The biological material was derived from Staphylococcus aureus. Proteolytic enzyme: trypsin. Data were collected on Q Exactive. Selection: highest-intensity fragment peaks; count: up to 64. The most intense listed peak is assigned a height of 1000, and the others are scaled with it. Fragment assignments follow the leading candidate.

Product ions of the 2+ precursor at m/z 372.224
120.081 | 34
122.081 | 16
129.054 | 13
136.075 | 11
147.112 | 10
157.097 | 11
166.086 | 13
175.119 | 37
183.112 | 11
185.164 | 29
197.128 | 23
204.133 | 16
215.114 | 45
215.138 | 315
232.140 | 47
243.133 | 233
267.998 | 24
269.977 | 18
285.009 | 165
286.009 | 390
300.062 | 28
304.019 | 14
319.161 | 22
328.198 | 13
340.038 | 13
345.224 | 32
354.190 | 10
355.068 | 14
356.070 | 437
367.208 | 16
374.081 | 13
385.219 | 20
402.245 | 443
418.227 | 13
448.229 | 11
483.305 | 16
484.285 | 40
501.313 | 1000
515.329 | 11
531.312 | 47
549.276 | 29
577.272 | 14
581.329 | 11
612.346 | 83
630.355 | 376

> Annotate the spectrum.
157.097 (internal VG), 175.119 (y1), 215.114 (y2-17), 215.138 (a2), 232.140 (y2), 243.133 (b2), 328.198 (y3-17), 345.224 (y3), 385.219 (y4-17), 402.245 (y4), 484.285 (y5-17), 501.313 (y5), 612.346 (y6-18), 630.355 (y6)

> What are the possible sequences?
LEVGLGR
Est. probability: 99%
Lower-ranked matches: none found

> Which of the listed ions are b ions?
b2.

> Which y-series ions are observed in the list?
y1, y2, y3, y4, y5 and y6.

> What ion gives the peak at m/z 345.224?
The signal at m/z 345.224 corresponds to y3, namely the last 3 residues (LGR), charge 1+.

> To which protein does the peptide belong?
DNA translocase FtsK (ftsK, P64164), residues 443 to 449.